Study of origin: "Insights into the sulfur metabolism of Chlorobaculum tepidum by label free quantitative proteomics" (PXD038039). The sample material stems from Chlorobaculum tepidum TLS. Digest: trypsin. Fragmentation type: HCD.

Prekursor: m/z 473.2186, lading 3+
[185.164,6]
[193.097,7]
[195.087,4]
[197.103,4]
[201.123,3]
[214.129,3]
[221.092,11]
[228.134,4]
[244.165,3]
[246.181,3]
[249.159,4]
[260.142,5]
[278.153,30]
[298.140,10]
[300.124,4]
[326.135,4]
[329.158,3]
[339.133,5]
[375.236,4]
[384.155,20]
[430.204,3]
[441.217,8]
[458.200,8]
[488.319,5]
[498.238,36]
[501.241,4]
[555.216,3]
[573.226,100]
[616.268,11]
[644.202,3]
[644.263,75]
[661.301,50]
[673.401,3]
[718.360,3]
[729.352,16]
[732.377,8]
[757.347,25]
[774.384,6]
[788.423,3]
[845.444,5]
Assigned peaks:
197.103: b2-NH3
214.129: b2
221.092: b4-NH3^2
260.142: y2-H2O
278.153: y2
329.158: b3
384.155: int YGY
430.204: a4
441.217: y3
458.200: b4
498.238: y4
555.216: b5-H2O
573.226: b5
616.268: a6
644.263: b6
661.301: y5
729.352: a7
757.347: b7
774.384: y6
Call: GRDEDALYGYMK
Estimated confidence: secure, 99%
Alternative assignments: none
Formula: C61H92N16O21S
Share of listed intensity explained: 81%
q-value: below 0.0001
Order not fixed by the main ion series: G1-R2, M11-K12